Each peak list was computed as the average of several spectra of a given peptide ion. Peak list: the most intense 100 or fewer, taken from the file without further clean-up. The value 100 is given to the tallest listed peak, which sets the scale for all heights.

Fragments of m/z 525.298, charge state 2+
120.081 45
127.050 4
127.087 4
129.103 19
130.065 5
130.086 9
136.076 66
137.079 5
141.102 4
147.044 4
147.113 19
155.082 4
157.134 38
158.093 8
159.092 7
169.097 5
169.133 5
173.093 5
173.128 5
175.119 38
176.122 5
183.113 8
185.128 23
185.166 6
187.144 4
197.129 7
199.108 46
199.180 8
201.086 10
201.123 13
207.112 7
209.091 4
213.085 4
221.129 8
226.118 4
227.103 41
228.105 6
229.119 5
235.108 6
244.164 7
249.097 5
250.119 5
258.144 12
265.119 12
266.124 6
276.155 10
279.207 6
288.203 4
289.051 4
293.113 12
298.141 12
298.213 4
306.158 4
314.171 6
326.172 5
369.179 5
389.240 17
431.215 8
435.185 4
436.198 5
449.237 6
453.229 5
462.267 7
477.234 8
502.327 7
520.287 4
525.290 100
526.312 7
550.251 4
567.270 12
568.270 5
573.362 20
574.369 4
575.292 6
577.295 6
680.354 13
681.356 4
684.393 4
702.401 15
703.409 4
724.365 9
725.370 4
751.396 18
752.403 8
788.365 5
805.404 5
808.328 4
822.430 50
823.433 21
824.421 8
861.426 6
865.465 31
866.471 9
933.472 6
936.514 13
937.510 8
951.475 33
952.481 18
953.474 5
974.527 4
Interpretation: LAYEALLEK
Estimated probability: 99%
Lower-ranked matches: none close
Mods: none | Calculated mass: 1048.5805 Da | Bond coverage: 7 of 8 | From protein: Trehalose-6-phosphate synthase (otsA, P31677) | Residues: 275-283 | Protein's organism: Escherichia coli | Residues whose order the peaks leave open: L1-A2
Fragment matches: 147.113 is y1, 276.155 is y2, 389.240 is y3, 502.327 is y4, 573.362 is y5, 702.401 is y6, 865.465 is y7, 185.128 is b2, 477.234 is b4, 129.103 is y1-H2O, 130.086 is y1-NH3, 258.144 is y2-H2O, 684.393 is y6-H2O, 157.134 is a2, 449.237 is a4, 525.290 is prec++, 298.213 is internal ALL, 314.171 is internal EAL, 435.185 is internal AYEA, 136.076 is immonium Y, 137.079 is immonium Y isotope, 574.369 is y5 isotope, 703.409 is y6 isotope, 866.471 is y7 isotope

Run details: organism=Escherichia coli. Fragmentation by HCD.